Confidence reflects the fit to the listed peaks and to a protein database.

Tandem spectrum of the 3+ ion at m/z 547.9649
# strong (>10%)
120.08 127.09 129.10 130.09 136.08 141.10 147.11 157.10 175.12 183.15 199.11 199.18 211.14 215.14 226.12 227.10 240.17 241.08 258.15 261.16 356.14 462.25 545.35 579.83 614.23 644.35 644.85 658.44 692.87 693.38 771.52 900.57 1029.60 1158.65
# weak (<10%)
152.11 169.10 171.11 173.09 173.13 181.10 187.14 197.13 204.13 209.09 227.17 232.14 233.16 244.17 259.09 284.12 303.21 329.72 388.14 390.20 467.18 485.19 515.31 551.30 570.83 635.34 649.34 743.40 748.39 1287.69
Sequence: (carb)-LTPEEEEILNKKR
Conf.: 0.99
Also possible: none close
PTMs: carbamylation on the N-terminus
Formula: C70H120N20O25
Mass error: -0.3 ppm
Protein's organism: Homo sapiens
Observed mass: 1640.873 Da
Order not shown by the fragments: N10-K11
Marked peaks: {"y1": 175.12, "y2": 303.21, "y4": 545.35, "y5": 658.44, "y5(2+)": 329.72, "y6": 771.52, "y7": 900.57, "y8": 1029.60, "y8(2+)": 515.31, "y9": 1158.65, "y9(2+)": 579.83, "y10": 1287.69, "y10(2+)": 644.35, "y11(2+)": 692.87, "y11(3+)": 462.25, "y12(2+)": 743.40, "b1": 157.10, "b2": 258.15, "y9-18(2+)": 570.83, "y10-18(2+)": 635.34, "a1": 129.10, "TP-28 internal": 171.11, "TP-18 internal": 181.10, "TP internal": 199.11, "IL-28 internal": 199.18, "PE-18 internal": 209.09, "PE internal": 227.10, "IL internal": 227.17, "EE-18 internal": 241.08, "EE internal": 259.09, "PEE internal": 356.14, "EEE internal": 388.14, "PEEE internal": 485.19, "PEEEE internal": 614.23, "y10(2+) iso1": 644.85, "y11(2+) iso1": 693.38}

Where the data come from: The sample was obtained from Homo sapiens. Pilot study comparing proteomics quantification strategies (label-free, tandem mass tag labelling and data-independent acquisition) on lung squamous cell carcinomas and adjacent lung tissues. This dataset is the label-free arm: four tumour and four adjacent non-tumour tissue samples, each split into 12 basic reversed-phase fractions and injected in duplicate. The sample: material: lung tissue; clinical group: adjacent non-tumor lung; method: label-free LC-MS/MS, Q Exactive, basic reversed-phase fractionation; fraction: bRPLC fraction 01. For digestion, trypsin was used. Fragmentation method: HCD.